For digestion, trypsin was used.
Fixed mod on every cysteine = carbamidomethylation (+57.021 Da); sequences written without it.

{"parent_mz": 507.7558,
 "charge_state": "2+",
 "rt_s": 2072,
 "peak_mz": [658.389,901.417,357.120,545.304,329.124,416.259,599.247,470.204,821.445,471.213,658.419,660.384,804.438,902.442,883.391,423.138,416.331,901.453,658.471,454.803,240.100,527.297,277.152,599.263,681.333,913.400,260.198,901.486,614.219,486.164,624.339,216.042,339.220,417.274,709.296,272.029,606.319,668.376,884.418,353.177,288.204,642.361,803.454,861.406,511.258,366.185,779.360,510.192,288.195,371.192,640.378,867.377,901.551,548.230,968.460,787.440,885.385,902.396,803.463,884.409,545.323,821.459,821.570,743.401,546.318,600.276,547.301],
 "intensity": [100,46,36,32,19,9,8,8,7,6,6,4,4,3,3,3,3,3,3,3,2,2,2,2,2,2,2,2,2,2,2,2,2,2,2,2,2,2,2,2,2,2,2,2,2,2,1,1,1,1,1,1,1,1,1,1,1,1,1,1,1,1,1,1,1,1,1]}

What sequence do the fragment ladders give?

At charge 2+, a precursor m/z of 507.7558 gives a neutral mass of 1013.497 Da.

The y ladder begins at 19.018 (water plus a proton) and is read from the C-terminus:
y2 288.204: +269.186 = maybe L/I + R; order not shown
y3 416.259: +128.055 = Q
y4 545.304: +129.045 = E
y5 658.389: +113.085 = L/I
y6 901.417: +243.028 = Y(+79.97)
MH+ minus the last y ion: 113.09 = L/I

b ladder, starting at 1.007 for a proton, read from the N-terminus:
b(n) 357.120: +356.113 = a gap that this step does not resolve
b(n) 470.204: +113.084 = L/I
b(n) 599.247: +129.043 = E
What is left from the last b ion to MH+ less water: 397.25 = a gap that this step does not resolve

From these steps alone: LY(+79.97)LEQ<gap 269.186>. Each L may be isoleucine.

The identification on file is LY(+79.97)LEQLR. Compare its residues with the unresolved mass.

269.186: LR, 269.185 by calculation
Total: 1013.495 Da calculated, 1013.497 Da from the precursor.

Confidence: firm
Identified fragments:
216.042 immonium Y(ph)
288.204 y_2
329.124 a_2
357.120 b_2
371.192 internal-LEQ
416.259 y_3
470.204 b_3
486.164 internal-Y(+79.97)LE
527.297 y_4-18
545.304 y_4
599.247 b_4
614.219 internal-Y(+79.97)LEQ
640.378 y_5-18
658.389 y_5
709.296 b_5-18
901.417 y_6